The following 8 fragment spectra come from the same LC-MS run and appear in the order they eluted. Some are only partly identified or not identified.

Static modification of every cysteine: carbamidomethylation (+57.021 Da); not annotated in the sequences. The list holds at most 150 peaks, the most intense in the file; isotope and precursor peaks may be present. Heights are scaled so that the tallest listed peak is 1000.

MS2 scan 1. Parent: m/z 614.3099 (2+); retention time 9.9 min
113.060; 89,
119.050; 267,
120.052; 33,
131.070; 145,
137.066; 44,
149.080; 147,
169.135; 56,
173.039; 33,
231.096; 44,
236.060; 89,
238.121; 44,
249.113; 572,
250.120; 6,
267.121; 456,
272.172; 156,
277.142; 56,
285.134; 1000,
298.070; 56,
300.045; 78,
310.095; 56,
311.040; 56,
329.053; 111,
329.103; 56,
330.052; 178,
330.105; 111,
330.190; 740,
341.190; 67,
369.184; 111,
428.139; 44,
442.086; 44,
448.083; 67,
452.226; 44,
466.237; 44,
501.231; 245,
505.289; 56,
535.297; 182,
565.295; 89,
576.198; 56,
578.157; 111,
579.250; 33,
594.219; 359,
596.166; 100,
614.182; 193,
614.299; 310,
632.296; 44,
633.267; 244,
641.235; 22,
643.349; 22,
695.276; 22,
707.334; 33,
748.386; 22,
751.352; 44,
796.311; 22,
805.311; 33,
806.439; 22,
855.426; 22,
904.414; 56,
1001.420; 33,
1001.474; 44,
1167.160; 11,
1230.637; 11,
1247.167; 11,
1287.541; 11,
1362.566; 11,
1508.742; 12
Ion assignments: -
ID: no reliable match

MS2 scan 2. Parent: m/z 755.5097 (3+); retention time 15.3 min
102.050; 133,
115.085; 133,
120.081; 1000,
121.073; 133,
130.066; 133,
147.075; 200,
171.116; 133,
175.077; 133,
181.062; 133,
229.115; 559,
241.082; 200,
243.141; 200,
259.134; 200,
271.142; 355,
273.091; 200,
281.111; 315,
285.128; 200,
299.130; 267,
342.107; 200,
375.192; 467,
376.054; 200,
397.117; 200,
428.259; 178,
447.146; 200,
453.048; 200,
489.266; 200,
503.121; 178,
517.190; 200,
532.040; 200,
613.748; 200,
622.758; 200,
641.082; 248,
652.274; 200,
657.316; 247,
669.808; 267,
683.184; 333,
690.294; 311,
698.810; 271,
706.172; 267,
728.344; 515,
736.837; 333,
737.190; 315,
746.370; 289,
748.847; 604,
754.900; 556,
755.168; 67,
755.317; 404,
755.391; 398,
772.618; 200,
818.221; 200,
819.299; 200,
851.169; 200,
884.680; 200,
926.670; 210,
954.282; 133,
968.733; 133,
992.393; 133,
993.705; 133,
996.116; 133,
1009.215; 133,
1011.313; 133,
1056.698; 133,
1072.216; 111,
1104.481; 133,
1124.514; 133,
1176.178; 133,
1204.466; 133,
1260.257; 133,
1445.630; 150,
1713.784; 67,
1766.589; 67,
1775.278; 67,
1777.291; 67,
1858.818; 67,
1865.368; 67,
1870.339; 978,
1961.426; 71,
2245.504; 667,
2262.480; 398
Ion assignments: -
ID: not identified

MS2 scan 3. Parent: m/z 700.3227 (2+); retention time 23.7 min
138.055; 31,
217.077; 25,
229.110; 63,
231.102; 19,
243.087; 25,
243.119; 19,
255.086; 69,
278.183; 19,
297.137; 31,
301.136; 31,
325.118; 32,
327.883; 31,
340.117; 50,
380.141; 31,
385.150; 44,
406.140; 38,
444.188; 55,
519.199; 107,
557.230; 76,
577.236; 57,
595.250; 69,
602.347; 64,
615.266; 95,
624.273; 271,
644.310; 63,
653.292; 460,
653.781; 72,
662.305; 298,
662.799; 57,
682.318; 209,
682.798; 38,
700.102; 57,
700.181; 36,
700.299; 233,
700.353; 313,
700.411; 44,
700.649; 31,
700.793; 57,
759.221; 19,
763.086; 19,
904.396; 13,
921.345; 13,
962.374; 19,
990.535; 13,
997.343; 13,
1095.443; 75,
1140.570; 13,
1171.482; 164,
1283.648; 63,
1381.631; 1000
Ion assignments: -
ID: no confident match

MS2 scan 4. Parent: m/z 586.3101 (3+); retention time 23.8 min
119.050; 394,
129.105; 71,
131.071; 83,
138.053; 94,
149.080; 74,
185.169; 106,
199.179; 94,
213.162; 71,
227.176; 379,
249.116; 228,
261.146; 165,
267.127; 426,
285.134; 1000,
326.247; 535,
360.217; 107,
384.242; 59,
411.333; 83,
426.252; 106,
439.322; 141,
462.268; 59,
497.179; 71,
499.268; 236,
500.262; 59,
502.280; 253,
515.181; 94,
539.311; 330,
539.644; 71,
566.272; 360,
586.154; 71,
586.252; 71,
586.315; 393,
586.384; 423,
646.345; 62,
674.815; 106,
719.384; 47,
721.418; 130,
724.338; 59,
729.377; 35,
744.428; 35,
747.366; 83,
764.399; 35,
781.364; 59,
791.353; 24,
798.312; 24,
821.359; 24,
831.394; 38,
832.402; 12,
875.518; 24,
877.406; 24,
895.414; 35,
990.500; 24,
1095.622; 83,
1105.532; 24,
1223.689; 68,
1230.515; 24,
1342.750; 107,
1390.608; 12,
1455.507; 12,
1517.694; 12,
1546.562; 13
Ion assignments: -
ID: no peptide assigned

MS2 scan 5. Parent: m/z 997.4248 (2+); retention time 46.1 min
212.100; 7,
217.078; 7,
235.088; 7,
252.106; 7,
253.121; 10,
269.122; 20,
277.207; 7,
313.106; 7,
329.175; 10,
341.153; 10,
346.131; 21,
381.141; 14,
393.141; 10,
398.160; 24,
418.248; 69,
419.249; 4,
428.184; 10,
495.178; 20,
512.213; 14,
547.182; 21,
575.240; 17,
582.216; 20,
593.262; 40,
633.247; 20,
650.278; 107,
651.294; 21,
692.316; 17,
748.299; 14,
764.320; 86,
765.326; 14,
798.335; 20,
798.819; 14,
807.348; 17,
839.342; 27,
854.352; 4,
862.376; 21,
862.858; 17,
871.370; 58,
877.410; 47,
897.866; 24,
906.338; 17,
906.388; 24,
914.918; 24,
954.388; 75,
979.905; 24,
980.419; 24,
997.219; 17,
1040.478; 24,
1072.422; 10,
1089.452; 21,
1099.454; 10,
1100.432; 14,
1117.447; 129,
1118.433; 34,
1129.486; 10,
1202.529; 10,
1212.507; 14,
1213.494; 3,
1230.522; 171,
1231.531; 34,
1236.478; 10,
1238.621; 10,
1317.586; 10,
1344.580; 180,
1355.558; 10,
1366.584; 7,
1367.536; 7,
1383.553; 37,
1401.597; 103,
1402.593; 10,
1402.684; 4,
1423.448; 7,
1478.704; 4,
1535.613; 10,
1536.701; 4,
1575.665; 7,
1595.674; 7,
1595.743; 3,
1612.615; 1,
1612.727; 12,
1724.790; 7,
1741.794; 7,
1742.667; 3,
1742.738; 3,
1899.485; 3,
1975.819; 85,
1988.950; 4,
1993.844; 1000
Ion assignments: -
ID: unidentified

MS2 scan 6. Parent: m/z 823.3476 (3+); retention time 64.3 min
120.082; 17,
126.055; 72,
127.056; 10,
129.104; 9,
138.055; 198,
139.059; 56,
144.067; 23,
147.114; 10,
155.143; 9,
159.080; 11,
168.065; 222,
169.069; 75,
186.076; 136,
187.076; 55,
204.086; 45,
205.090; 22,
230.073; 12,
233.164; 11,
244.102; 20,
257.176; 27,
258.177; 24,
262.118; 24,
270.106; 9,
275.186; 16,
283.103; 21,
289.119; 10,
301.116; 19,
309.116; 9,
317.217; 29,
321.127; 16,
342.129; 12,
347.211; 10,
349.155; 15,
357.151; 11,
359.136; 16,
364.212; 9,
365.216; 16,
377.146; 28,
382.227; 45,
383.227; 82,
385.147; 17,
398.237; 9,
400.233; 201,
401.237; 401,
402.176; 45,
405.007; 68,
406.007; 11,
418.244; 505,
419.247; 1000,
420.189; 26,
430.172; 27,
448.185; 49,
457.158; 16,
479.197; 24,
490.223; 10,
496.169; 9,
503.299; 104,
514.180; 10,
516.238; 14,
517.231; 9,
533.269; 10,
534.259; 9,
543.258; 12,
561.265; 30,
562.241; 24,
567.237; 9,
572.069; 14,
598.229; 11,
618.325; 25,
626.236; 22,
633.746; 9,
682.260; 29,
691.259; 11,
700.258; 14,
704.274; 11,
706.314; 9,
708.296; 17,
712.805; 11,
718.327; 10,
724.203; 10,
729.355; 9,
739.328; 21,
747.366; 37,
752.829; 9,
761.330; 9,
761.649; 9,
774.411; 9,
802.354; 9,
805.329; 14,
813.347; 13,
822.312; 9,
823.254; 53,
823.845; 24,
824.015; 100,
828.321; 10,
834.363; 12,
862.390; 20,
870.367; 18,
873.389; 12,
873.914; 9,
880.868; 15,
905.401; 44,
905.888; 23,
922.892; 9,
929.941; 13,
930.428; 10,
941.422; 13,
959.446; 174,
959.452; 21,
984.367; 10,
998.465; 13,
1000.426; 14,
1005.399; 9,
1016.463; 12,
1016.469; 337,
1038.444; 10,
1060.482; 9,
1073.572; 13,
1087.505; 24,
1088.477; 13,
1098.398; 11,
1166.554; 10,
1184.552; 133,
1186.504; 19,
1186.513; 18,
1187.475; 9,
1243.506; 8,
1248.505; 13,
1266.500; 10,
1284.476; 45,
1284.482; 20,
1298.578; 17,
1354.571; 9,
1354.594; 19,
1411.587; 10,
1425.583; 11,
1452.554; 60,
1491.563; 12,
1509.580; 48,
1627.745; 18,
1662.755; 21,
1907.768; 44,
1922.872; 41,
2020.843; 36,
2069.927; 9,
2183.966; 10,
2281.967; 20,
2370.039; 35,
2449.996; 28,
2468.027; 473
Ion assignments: y1 147.114, y3 317.217, y4 503.299, y5 618.325, y6 747.366, y7 862.390, y8 959.446, y9 1016.469, y10 1087.505, y11 1184.552, y12 1298.578, y13^2 718.327, y16^2 880.868, y17 1907.768, y18 2020.843, y21 2281.967, b4 301.116, b5 448.185, b6 561.265, b7 708.296, b12 1284.476, b13^2 691.259, b14 1452.554, b15 1509.580, y6-H2O 729.355, y8-H2O 941.422, y9-H2O 998.465, y11-H2O 1166.554, y14-H2O^2 752.829, y16-H3PO4 1662.755, y17-H3PO4^2 905.401, y18-H3PO4 1922.872, y19-H3PO4 2069.927, y21-H3PO4 2183.966, b4-H2O 283.103, b5-H2O 430.172, b6-H2O 543.258, b12-H3PO4 1186.504, b13-H2O^2 682.260, b14-H3PO4 1354.594, b15-H3PO4 1411.587, b15-H2O 1491.563, b15-H3PO4^2 706.314, a5 420.189, a6 533.269, prec 2468.027, int(GGF) 262.118, int(GPD) 270.106, int(PDE) 342.129, int(DWG) 359.136, int(DGGF) 377.146, int(PDED) 457.158, int(PAGPDE) 567.237, int(PDEDWG) 700.258, imm. F 120.082
ID: ADGGFIM(+15.99)S(+79.97)ASHNPAGPDEDWGIK
Confidence in the match: 0.55
Also possible: ADGGFIM(+15.99)SAS(+79.97)HNPAGPDEDWGIK (prob. 0.45)
Too few site-determining ions to place the modification firmly.

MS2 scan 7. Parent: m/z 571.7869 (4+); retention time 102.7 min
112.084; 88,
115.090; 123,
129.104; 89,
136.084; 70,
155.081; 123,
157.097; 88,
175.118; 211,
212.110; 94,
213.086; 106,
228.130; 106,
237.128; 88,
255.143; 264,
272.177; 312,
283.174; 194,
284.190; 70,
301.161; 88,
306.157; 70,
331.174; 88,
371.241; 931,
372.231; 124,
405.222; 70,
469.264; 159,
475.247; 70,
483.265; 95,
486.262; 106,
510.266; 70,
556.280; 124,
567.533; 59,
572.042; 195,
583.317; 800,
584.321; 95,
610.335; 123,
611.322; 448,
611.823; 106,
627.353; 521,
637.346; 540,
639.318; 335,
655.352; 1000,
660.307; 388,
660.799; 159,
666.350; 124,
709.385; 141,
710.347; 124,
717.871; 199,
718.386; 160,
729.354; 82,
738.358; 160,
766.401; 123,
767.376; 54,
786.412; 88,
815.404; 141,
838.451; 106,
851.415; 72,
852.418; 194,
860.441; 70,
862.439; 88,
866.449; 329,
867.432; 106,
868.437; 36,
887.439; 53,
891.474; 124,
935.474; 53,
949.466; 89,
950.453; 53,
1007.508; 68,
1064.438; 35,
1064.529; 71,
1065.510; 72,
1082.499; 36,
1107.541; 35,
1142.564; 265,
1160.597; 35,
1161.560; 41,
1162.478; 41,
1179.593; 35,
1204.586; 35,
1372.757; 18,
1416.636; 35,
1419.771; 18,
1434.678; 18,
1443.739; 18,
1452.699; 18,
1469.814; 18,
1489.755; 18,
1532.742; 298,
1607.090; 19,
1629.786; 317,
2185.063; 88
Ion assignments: y1 175.118, y2 272.177, y3 371.241, y4 486.262, y5 583.317, y11^2 660.307, y13^2 738.358, y14 1532.742, y15 1629.786, y15^2 815.404, y20^2 1064.529, y21 2185.063, b2 157.097, b7 655.352, b9^2 405.222, b10 866.449, b11^2 483.265, b17^2 851.415, y2-NH3 255.143, y6-H3PO4 666.350, y8-H3PO4 891.474, y11-H3PO4^2 611.322, y13-H2O^2 729.354, y14-H3PO4^2 717.871, y15-H3PO4^2 766.401, b7-H2O 637.346, a2 129.104, prec-NH3^4 567.533, prec^2 1142.564, int(PG) 155.081, int(PD) 213.086, int(GSR) 301.161, int(SSR) 331.174, y5 M+1 584.321, y11-H3PO4^2 M+1 611.823
ID: VGSRPGTPGGVSSRPQT(+79.97)PDVPR
Confidence in the match: 0.98
Elemental formula: C92H155N32O34P | Monoisotopic mass: 2283.1121 Da | Bond coverage: 12 of 21

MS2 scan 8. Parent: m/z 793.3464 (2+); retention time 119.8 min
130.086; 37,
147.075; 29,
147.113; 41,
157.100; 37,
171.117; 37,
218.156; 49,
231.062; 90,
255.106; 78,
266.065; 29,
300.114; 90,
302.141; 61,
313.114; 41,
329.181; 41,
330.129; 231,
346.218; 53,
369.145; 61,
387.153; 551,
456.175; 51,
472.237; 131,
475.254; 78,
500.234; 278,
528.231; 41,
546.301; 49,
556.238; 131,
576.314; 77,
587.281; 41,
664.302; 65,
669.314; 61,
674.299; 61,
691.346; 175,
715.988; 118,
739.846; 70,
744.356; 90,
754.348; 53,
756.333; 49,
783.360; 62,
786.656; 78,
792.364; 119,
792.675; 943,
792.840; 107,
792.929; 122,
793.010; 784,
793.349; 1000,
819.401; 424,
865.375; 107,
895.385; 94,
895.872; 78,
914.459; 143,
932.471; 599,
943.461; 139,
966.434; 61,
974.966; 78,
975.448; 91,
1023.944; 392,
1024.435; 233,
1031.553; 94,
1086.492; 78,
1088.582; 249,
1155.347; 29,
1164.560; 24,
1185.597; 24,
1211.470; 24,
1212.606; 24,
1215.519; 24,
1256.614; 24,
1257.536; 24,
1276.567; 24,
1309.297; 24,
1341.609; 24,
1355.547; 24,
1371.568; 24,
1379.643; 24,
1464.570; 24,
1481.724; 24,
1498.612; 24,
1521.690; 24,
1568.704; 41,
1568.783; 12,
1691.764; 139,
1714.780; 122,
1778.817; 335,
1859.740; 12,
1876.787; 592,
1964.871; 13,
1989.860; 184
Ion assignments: y5 576.314, y6 691.346, y7 819.401, y8 932.471, y9 1031.553, y10 1088.582, b11 1211.470, y8-H2O 914.459, b6-H3PO4 556.238, b7-H3PO4 669.314, prec-H3PO4^2 744.356, prec^2 793.349
ID: S(+79.97)DSQGVIQDSNSLR
Confidence in the match: 0.85
Also possible: SDS(+79.97)QGVIQDSNSLR (prob. 0.15)
Too few site-determining ions to place the modification firmly.
Elemental formula: C59H101N20O29P | Monoisotopic mass: 1584.6781 Da | Bond coverage: 7 of 13

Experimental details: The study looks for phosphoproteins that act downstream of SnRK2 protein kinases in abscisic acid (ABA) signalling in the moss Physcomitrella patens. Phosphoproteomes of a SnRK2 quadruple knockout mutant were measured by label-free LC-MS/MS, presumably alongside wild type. The enzyme used for digestion was trypsin. Instrument used: TripleTOF 5600.